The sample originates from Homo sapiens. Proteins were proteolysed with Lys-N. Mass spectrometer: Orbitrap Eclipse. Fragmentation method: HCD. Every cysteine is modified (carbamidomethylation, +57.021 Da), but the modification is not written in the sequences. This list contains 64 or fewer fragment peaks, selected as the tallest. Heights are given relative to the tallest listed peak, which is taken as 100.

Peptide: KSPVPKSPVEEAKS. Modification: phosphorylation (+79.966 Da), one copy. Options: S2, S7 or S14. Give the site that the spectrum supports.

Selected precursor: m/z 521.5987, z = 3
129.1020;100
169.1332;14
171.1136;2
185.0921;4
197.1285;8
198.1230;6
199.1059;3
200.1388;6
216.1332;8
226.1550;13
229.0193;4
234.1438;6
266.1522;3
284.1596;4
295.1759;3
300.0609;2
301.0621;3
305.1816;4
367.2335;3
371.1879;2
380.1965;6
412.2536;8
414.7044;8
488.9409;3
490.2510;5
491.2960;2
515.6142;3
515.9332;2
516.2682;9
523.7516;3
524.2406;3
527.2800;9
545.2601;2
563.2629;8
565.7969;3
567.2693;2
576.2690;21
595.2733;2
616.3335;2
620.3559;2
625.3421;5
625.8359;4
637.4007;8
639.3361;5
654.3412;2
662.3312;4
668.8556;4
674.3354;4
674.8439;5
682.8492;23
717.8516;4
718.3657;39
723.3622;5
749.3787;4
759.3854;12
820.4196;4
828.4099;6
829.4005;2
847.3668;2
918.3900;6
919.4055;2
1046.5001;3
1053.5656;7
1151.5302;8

The residue carrying it is S7: KSPVPKS(ph)PVEEAKS. Checked against y10^2 at 576.2690, b6 at 637.4007 and y10 at 1151.5302: S7 fits, no fit for S2. S7, not S14, is consistent with y2 at 234.1438, y5 at 563.2629 and y7 at 759.3854.

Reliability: 99%
Explained peaks: 198.1230 = b2-H2O | 199.1059 = b2-NH3 | 216.1332 = b2 | 234.1438 = y2 | 284.1596 = internal SPV | 295.1759 = b3-H2O | 305.1816 = y3 | 371.1879 = y7-H2O^2 | 380.1965 = y7^2 | 412.2536 = b4 | 414.7044 = y8-H3PO4^2 | 488.9409 = prec-H3PO4^3 | 491.2960 = b5-H2O | 527.2800 = y10-H3PO4^2 | 545.2601 = y5-H2O | 563.2629 = y5 | 567.2693 = y10-H2O^2 | 576.2690 = y10^2 | 616.3335 = b12-H3PO4^2 | 625.3421 = y12-H3PO4^2 | 637.4007 = b6 | 654.3412 = internal PVEEAK | 662.3312 = y6 | 668.8556 = y13-H3PO4^2 | 674.3354 = y12^2 | 717.8516 = y13^2 | 759.3854 = y7 | 828.4099 = y8-H3PO4 | 1151.5302 = y10